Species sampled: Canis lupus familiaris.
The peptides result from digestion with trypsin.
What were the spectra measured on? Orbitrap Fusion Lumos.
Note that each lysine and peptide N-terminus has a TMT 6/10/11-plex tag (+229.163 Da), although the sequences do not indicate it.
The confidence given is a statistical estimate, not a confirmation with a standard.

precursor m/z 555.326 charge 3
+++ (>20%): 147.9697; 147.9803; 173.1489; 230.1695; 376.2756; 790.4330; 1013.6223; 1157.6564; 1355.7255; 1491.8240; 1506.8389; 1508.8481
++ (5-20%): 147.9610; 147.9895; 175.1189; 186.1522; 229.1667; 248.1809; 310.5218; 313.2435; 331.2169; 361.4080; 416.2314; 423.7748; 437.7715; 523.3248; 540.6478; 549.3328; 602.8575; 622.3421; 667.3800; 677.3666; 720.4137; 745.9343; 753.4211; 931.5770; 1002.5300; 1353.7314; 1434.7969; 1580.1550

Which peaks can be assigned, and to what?
230.17 = whole tag, 331.22 = b1, 376.28 = y1, 437.77 = b4²⁺, 602.86 = y7²⁺, 622.34 = y3, 667.38 = y8²⁺, 790.43 = y5, 1157.66 = b7

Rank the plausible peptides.
TEGKPADMK 0.99

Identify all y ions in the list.
y1, y3, y5, y7 and y8.

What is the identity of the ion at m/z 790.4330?
The annotation at m/z 790.4330 is y5, which stands for the last 5 residues (PADMK), charge 1+.

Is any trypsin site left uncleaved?
Zero missed sites.

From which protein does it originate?
Microtubule-associated protein (MAP4, A0A8C0P3H4), residues 2050 to 2058.